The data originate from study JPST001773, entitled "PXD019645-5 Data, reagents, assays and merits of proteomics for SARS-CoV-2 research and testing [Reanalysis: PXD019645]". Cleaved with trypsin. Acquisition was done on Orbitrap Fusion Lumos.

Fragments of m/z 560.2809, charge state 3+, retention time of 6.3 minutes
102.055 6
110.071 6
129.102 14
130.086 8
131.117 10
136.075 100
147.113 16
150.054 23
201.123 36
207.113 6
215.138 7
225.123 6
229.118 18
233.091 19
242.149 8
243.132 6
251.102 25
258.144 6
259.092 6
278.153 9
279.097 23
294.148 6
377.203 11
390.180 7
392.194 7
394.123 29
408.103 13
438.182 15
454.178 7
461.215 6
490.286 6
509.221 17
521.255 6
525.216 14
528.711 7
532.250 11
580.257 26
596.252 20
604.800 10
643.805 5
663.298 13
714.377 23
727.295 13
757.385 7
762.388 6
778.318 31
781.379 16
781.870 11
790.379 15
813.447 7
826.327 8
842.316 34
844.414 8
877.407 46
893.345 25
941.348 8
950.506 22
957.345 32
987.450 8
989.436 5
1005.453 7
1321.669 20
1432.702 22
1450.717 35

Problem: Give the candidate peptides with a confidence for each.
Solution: VEELEEHVSHLTEK
How sure: 0.99

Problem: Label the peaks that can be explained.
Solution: 147.113 -> y1; 377.203 -> y3; 490.286 -> y4; 714.377 -> y6; 813.447 -> y7; 950.506 -> y8; 604.800 -> y10^2+; 1321.669 -> y11; 1450.717 -> y12; 790.379 -> y13^2+; 229.118 -> b2; 129.102 -> y1-18; 130.086 -> y1-17; 258.144 -> y2-18; 1432.702 -> y12-18; 781.379 -> y13-18^2+; 781.870 -> y13-17^2+; 201.123 -> a2; 102.055 -> imm E; 110.071 -> imm H

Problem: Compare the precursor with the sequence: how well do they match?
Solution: Calculated m/z: 560.2809; error: -0.1 ppm.